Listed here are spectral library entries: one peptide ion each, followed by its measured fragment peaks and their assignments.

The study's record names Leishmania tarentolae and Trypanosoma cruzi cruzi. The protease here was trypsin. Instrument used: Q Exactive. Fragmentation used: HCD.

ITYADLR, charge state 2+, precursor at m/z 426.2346
'69.071': 4; '70.066': 11; '72.082': 5; '74.061': 4 = Imm-T; '84.045': 1;
'84.081': 3; '85.011': 2; '86.097': 100 = Imm-L/I; '97.678': 8; '103.022': 1;
'110.072': 4; '112.087': 2 = Imm-R-NH3; '120.081': 2; '125.108': 1; '129.102': 4;
'136.076': 19 = Imm-Y; '142.123': 12; '143.162': 1; '152.107': 3; '157.109': 1 = y(1)-H2O;
'158.093': 1 = y(1)-NH3; '169.134': 3; '175.119': 10 = y(1); '178.053': 1; '182.993': 4;
'187.144': 25 = a(2); '197.128': 2 = b(2)-H2O; '215.139': 11 = b(2); '231.668': 1; '237.123': 6;
'273.953': 3; '288.203': 43 = y(2); '350.134': 1 = int(YAD); '385.258': 1; '403.230': 3 = y(3);
'474.267': 7 = y(4); '522.748': 1; '620.300': 2 = y(5)-NH3; '637.331': 21 = y(5); '738.383': 11 = y(6)
Probability: 99%

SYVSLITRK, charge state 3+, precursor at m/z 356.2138
'84.082': 3 = Imm-K-NH3; '86.097': 50 = Imm-L/I; '87.056': 10; '91.058': 7; '97.674': 4;
'97.681': 2; '109.102': 2; '129.103': 2 = y(1)-H2O; '136.076': 43 = Imm-Y; '147.113': 2 = y(1);
'159.113': 11 = int(VS-CO); '160.076': 3; '161.097': 2; '173.129': 18 = int(SL-CO); '177.091': 5;
'178.087': 12; '187.108': 10 = int(VS); '199.181': 4; '201.124': 6 = int(SL); '205.098': 2;
'211.977': 7; '223.108': 100 = a(2); '229.987': 7; '235.144': 15 = int(YV-CO); '249.185': 21;
'251.102': 11 = b(2); '263.139': 3 = int(YV); '276.167': 5; '282.181': 5; '285.010': 3;
'286.011': 6; '350.173': 3 = b(3); '389.251': 4; '404.262': 21 = y(3); '502.332': 4;
'517.346': 23 = y(4); '571.359': 2; '589.367': 4; '630.430': 15 = y(5); '717.464': 26 = y(6)
Probability: 99%

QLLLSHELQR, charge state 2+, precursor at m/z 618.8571
'86.097': 92 = Imm-L/I; '97.679': 12; '101.072': 12 = a(1); '102.056': 15 = Imm-E; '110.072': 56 = Imm-H;
'120.081': 12; '129.066': 11; '129.102': 17; '136.075': 12; '147.113': 9;
'157.097': 100; '175.119': 59 = y(1); '178.053': 11; '185.092': 35; '196.145': 26;
'197.129': 22; '199.108': 20; '210.026': 18; '214.155': 46 = a(2); '224.140': 26 = b(2)-H2O;
'227.103': 19; '242.149': 34 = b(2); '337.223': 14 = b(3)-H2O; '338.208': 9 = b(3)-NH3; '355.234': 20 = b(3);
'356.146': 21; '416.261': 13 = y(3); '474.268': 17; '545.307': 11 = y(4); '589.294': 15;
'609.854': 10 = p-H2O^2; '610.348': 22 = p-NH3^2; '682.361': 27 = y(5); '718.338': 16; '769.398': 60 = y(6);
'882.484': 44 = y(7); '935.471': 11; '942.436': 20; '995.563': 44 = y(8); '1043.469': 15
Probability: 99%